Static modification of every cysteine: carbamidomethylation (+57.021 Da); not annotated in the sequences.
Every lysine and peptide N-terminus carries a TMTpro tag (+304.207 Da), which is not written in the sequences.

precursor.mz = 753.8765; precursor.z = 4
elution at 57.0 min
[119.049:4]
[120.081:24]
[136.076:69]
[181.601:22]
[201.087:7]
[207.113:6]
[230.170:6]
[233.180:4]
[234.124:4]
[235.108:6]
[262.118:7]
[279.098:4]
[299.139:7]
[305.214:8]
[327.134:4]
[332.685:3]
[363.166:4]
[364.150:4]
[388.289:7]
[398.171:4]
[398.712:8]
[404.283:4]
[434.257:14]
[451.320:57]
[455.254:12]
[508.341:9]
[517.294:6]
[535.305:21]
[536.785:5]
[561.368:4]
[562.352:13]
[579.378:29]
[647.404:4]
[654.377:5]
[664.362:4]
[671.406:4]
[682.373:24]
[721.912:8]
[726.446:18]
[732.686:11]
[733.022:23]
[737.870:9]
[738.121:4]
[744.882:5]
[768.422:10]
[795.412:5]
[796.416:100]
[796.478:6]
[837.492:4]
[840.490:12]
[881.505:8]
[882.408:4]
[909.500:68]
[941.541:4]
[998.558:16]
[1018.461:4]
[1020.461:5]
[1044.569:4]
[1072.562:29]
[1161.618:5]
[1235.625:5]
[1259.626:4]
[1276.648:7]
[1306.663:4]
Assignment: ETFNLYYAESDVDYGTNFQK (99%)
Chemical formula: C125[13C]14H200N26[15N]4O44 | Calculated monoisotopic mass: 3011.4686 Da | Matched intensity: 78% | Cleavages seen: 16 of 19 | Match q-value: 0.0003 | From protein: Ephrin type-A receptor 2 (Epha2, Q03145) | Organism: Mus musculus | Residues whose order the peaks leave open: E9-V12
Marked peaks: imm F at 120.08, imm Y at 136.08, internal AE at 201.09, internal YA-CO at 207.11, internal FN-CO at 234.12, internal YA at 235.11, internal FN at 262.12, internal DY at 279.10, internal YY-CO at 299.14, cleaved tag at 305.21, internal YY at 327.13, internal TFN at 363.17, internal YAE at 364.15, internal YYA at 398.17, b1+ at 434.26, y1+ at 451.32, b2-H2O+ at 517.29, b2+ at 535.31, y2-H2O+ at 561.37, y2-NH3+ at 562.35, y2+ at 579.38, a3+ at 654.38, b3-H2O+ at 664.36, b3+ at 682.37, y3+ at 726.45, a4+ at 768.42, b4+ at 796.42, y4+ at 840.49, a5+ at 881.51, b5+ at 909.50, y5+ at 941.54, y6+ at 998.56, a6+ at 1044.57, b6+ at 1072.56, y7+ at 1161.62, b7+ at 1235.63, y8-NH3+ at 1259.63, y8+ at 1276.65, b8+ at 1306.66

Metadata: Sample origin: Mus musculus. Sample details: multiplex: pooled TMTpro-16plex channels of mixed experimental conditions. Peptides were generated by digestion with trypsin. These are HCD spectra acquired on Orbitrap Eclipse.